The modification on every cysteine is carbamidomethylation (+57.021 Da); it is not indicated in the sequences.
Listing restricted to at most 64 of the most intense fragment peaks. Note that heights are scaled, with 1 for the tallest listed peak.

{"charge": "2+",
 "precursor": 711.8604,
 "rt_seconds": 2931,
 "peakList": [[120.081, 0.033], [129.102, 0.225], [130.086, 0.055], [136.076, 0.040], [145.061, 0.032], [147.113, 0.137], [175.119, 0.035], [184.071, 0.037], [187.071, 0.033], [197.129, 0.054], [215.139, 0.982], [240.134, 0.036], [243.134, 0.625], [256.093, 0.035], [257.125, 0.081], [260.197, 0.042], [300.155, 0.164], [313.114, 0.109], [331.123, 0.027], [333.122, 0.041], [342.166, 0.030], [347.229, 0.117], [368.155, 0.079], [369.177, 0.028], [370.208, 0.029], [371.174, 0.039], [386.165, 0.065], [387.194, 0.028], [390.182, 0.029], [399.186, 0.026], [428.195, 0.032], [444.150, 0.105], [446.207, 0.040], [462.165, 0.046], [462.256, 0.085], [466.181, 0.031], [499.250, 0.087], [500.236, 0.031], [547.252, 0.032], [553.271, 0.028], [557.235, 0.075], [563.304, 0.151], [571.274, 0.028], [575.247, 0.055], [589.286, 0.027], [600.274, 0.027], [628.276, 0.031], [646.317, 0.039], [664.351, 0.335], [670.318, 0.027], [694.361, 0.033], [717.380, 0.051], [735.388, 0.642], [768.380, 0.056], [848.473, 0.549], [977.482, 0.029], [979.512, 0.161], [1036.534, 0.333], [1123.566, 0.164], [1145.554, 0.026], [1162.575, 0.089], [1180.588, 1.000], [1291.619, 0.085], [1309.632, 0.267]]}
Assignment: IEGSGMLATTDSIK 99%
Modifications: none
Matched intensity: 82%
Cleavages seen: 13 of 13
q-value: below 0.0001
Precursor neutral mass: 1421.706 Da
Order not shown by the fragments: none
Annotation: y1-H2O+ (129.102) | y1-NH3+ (130.086) | int. GS (145.061) | y1+ (147.113) | int. EG (187.071) | a2+ (215.139) | b2+ (243.134) | y2+ (260.197) | b3+ (300.155) | int. EGSG (331.123) | int. GSGM (333.122) | y3+ (347.229) | b4-H2O+ (369.177) | y4+ (462.256) | a6+ (547.252) | b6-H2O+ (557.235) | y5+ (563.304) | b6+ (575.247) | y13-H2O++ (646.317) | y6+ (664.351) | b7-H2O+ (670.318) | y7-H2O+ (717.380) | y7+ (735.388) | y8+ (848.473) | y9+ (979.512) | y10+ (1036.534) | y11+ (1123.566) | y12-H2O+ (1162.575) | y12+ (1180.588) | y13-H2O+ (1291.619) | y13+ (1309.632)

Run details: Source species: Dicentrarchus labrax. Protein digestion was performed with trypsin. Data were collected on Orbitrap Exploris 480.